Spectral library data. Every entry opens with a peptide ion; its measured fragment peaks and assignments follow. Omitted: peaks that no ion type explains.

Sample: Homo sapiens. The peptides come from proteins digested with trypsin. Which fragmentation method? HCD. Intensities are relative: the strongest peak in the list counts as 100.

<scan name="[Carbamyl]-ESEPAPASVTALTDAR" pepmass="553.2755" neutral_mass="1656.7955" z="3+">
<peak_mz>102.056 141.102 145.061 145.098 169.097 173.056 173.092 175.119 189.087 199.072 217.082 238.119 242.077 246.156 256.129 260.088 337.187 355.198 361.183 371.120 456.245 462.231 542.294 551.299 575.316 646.353 747.401 846.470 933.502 1004.541 1101.592</peak_mz>
<rel>85 45 59 12 62 100 9 19 12 28 25 14 44 99 14 20 32 12 18 33 9 45 8 24 73 63 100 17 33 15 45</rel>
<ann>"Imm-E" "int PA-CO" "a1" "int TA-CO" "int PA" "b1" "int TA" "y1" "int SE-CO" "int SE-H2O" "int SE" "int PAS-H2O" "b2-H2O" "y2" "int PAS" "b2" "int PAPA" "int PASV" "y3" "b3-H2O" "int PASVT" "y4" "y11-H2O 2+" "y11 2+" "y5" "y6" "y7" "y8" "y9" "y10" "y11"</ann>
</scan>
Estimated confidence: confident